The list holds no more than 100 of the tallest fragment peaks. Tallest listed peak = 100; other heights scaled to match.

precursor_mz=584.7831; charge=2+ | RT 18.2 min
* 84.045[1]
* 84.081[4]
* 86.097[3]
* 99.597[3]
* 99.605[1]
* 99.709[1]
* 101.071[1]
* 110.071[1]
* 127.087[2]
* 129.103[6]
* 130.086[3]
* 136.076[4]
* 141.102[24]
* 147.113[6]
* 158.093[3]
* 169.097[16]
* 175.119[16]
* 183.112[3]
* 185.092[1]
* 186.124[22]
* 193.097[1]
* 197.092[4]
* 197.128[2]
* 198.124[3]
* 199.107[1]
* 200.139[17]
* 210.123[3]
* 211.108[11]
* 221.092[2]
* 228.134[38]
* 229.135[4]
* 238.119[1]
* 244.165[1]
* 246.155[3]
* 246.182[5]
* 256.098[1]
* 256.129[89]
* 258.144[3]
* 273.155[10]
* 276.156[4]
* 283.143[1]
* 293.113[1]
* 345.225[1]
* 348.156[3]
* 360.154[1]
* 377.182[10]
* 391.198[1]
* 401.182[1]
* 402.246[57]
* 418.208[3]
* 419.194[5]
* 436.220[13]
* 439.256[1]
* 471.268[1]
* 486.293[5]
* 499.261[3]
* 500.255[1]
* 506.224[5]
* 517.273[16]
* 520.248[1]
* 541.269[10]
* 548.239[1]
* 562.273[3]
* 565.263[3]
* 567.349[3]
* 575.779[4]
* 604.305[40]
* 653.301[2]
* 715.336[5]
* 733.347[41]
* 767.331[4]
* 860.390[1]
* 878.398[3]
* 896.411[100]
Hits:
1. SK(+57.02)YESDGVAR [70%]
2. none of these [30%]
Measured neutral mass: 1167.552 Da
Ion assignments: y1 175.119, y2 246.155, y3 345.225, y4 402.246, y5 517.273, y6 604.305, y7 733.347, y8 896.411, y9^2 541.269, b2 273.155, b3 436.220, b4 565.263, y1-NH3 158.093, y5-H2O 499.261, y7-H2O 715.336, y8-H2O 878.398, b2-NH3 256.129, b3-H2O 418.208, b3-NH3 419.194, b4-NH3 548.239, prec-H2O^2 575.779, internal-GVA 228.134, internal-YE 293.113, imm(E-H2O) 84.045, imm(Y) 136.076

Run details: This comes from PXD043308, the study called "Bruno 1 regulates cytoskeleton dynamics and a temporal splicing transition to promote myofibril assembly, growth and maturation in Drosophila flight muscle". The sample derives from Drosophila melanogaster. Sample conditions: material: flight muscle. The peptides come from proteins digested with trypsin. Instrument used: Q Exactive HF. Fragmentation used: HCD.